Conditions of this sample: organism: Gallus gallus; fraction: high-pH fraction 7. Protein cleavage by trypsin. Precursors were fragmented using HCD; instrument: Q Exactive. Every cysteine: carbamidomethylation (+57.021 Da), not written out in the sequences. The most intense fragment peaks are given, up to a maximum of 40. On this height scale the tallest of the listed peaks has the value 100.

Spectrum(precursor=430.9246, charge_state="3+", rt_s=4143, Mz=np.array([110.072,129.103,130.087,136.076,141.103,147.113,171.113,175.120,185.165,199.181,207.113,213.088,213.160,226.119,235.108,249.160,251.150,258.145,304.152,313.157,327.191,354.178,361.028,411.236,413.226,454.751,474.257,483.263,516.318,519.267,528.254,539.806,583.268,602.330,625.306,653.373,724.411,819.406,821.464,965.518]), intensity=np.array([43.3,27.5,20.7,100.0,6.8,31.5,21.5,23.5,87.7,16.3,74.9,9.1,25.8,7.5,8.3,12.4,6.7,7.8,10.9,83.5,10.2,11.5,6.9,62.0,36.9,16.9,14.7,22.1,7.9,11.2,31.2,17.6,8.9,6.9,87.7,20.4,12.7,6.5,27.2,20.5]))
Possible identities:
#1 VIIGSPAHQAGLK (secure, 99%)
Chemical formula: C58H99N17O16
Theoretical neutral mass: 1289.7456 Da
Precursor error: +5.0 ppm
Observed mass: 1289.752 Da
Assignments: 110.072 -> immonium H, 129.103 -> y1-H2O, 130.087 -> y1-NH3, 147.113 -> y1, 171.113 -> IG internal, 185.165 -> a2, 213.160 -> b2, 258.145 -> IGS internal, 327.191 -> y6++, 411.236 -> y8++, 454.751 -> y9++, 474.257 -> y10-H2O++, 483.263 -> y10++, 516.318 -> y5, 539.806 -> y11++, 653.373 -> y6, 724.411 -> y7, 821.464 -> y8, 965.518 -> y10